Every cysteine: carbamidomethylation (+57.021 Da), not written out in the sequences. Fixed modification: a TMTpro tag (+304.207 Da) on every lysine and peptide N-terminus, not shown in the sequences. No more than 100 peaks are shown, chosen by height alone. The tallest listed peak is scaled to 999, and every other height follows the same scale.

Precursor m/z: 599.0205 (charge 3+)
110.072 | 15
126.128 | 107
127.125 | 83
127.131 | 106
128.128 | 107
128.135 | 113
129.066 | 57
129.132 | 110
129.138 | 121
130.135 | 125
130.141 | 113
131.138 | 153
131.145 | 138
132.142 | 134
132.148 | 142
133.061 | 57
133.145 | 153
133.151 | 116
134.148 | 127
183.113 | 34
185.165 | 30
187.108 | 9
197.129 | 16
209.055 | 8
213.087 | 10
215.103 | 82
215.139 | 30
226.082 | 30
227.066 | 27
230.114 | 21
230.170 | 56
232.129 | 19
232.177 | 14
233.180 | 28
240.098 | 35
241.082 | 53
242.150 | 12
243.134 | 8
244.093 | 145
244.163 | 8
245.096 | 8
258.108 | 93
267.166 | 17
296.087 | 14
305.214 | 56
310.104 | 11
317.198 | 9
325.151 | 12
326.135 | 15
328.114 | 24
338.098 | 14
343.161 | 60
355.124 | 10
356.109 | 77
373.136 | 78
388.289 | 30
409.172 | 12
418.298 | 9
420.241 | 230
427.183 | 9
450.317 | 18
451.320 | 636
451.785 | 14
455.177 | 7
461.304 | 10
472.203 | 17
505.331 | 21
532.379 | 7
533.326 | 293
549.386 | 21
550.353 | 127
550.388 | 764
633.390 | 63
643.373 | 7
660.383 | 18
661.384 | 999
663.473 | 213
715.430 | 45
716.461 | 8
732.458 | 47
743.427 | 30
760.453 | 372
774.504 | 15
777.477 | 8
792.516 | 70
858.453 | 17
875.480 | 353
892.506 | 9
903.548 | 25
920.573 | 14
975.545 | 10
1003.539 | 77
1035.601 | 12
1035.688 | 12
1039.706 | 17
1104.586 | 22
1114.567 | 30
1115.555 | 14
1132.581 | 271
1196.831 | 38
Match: DLQVDQEIVK
Match probability: 99%
Modified residues: only the fixed ones; Theoretical neutral mass: 1794.0384 Da; Mass error: +0.7 ppm; Matched intensity: 87%; Bond coverage: 9 of 9; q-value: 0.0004; Taxon: Python bivittatus
Assigned peaks: 451.320 is y1, 550.388 is y2, 663.473 is y3, 792.516 is y4, 920.573 is y5, 1035.601 is y6, 420.241 is b1, 533.326 is b2, 661.384 is b3, 760.453 is b4, 875.480 is b5, 1003.539 is b6, 1132.581 is b7, 532.379 is y2-H2O, 774.504 is y4-H2O, 903.548 is y5-NH3, 451.785 is y5-H2O^2, 643.373 is b3-H2O, 743.427 is b4-NH3, 858.453 is b5-NH3, 1114.567 is b7-H2O, 1115.555 is b7-NH3, 505.331 is a2, 633.390 is a3, 732.458 is a4, 975.545 is a6, 1104.586 is a7, 187.108 is int. VD-CO, 215.103 is int. VD, 215.139 is int. EI-CO, 230.114 is int. QE-CO, 240.098 is int. QE-H2O, 242.150 is int. LQ, 243.134 is int. EI, 244.093 is int. DQ, 258.108 is int. QE, 343.161 is int. QVD, 355.124 is int. DQE-H2O, 373.136 is int. DQE, 472.203 is int. VDQE, 305.214 is whole tag, 126.128 is tag reporter, 127.125 is tag reporter, 127.131 is tag reporter, 128.128 is tag reporter, 128.135 is tag reporter, 129.132 is tag reporter, 129.138 is tag reporter, 130.135 is tag reporter, 130.141 is tag reporter, 131.138 is tag reporter, 131.145 is tag reporter, 132.142 is tag reporter, 132.148 is tag reporter, 133.145 is tag reporter, 133.151 is tag reporter, 134.148 is tag reporter, 245.096 is int. DQ iso1

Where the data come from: The sample material stems from Python bivittatus. The proteins underwent trypsin digestion. The experiment used Q Exactive HF-X as its mass spectrometer. Fragments with a clear isotope pattern were recalculated as singly charged ions.